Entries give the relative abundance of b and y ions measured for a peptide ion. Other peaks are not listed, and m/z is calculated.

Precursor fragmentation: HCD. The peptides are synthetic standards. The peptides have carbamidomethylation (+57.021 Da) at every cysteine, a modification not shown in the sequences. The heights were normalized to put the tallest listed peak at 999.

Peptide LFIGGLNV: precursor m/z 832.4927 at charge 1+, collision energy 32
232.1292 599 y2
261.1598 999 b2
345.2133 70 y3
374.2438 120 b3
402.2347 50 y4
431.2653 90 b4
459.2562 130 y5
488.2867 629 b5
572.3402 230 y6
601.3708 150 b6
715.4138 90 b7
719.4086 30 y7

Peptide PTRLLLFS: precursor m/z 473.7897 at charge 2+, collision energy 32
106.0499 120 y1
253.1183 230 y2
291.1921 180 b5(2+)
347.7342 80 b6(2+)
355.2088 70 b3
468.2929 80 b4
581.3770 480 b5
694.4610 999 b6
748.4716 30 y6
841.5294 120 b7
849.5193 70 y7

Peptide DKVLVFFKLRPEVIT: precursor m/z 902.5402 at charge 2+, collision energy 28
233.1496 30 y2
244.1292 240 b2
343.1976 330 b3
456.2816 390 b4
555.3501 440 b5
558.3134 250 y5
623.8871 60 b10(2+)
625.3688 20 y10(2+)
672.4135 40 b11(2+)
674.9030 50 y11(2+)
702.4185 200 b6
714.4145 300 y6
731.4450 230 y12(2+)
736.9348 140 b12(2+)
780.9792 260 y13(2+)
786.4691 410 b13(2+)
827.4985 320 y7
843.0110 999 b14(2+)
845.0267 240 y14(2+)
849.4869 160 b7
955.5935 280 y8
977.5818 110 b8
1090.6659 140 b9
1102.6619 410 y9
1246.7671 250 b10
1249.7303 699 y10
1348.7987 260 y11
1461.8828 110 y12

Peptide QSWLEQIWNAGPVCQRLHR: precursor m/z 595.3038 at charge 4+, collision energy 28
175.1190 60 y1
216.0979 10 b2
355.8627 30 y8(3+)
402.1772 30 b3
498.5896 50 y12(3+)
515.2612 50 b4
533.2903 160 y8(2+)
536.2843 20 y13(3+)
561.8011 529 y9(2+)
597.3196 519 y10(2+)
644.3038 80 b5
654.3411 999 y11(2+)
747.3808 639 y12(2+)
772.3624 160 b6
803.9228 60 y13(2+)
885.4465 130 b7

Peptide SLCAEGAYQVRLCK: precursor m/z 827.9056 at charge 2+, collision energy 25
147.1128 20 y1
201.1234 70 b2
307.1435 150 y2
361.1540 220 b3
420.2275 40 y3
432.1911 140 b4
547.7924 40 y9(2+)
561.2337 120 b5
576.3286 240 y4
612.3137 30 y10(2+)
647.8323 120 y11(2+)
675.3970 170 y5
689.2923 70 b7
727.8476 999 y12(2+)
784.3896 90 y13(2+)
803.4556 220 y6
852.3557 80 b8
966.5189 370 y7
980.4142 30 b9
1037.5560 130 y8
1094.5775 639 y9
1223.6201 280 y10
1235.5837 70 b11
1294.6572 240 y11
1348.6678 90 b12
1454.6879 60 y12
1508.6985 30 b13

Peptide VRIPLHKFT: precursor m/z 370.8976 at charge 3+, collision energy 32
120.0655 200 y1
185.1341 30 b3(2+)
233.6604 50 b4(2+)
256.1768 420 b2
266.6476 70 y4(2+)
267.1339 30 y2
358.7319 70 b6(2+)
369.2609 999 b3
371.7159 30 y6(2+)
395.2289 170 y3
422.7794 340 b7(2+)
466.3136 20 b4
496.3136 120 b8(2+)
532.2878 150 y4
579.3977 410 b5
645.3719 20 y5
716.4566 270 b6

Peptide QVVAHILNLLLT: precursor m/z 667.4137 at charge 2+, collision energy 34
120.0655 519 y1
228.1343 320 b2
233.1496 689 y2
438.2585 789 b8(2+)
494.8005 460 b9(2+)
535.2987 529 b5
648.3828 539 b6
761.4669 400 b7
875.5098 460 b8
988.5938 999 b9

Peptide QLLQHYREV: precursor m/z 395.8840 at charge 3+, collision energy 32
118.0863 50 y1
242.1499 110 b2
352.1797 500 y5(2+)
403.2299 300 y3
416.2090 50 y6(2+)
472.7511 170 y7(2+)
529.2931 40 y8(2+)
566.2933 999 y4
703.3522 789 y5
831.4108 170 y6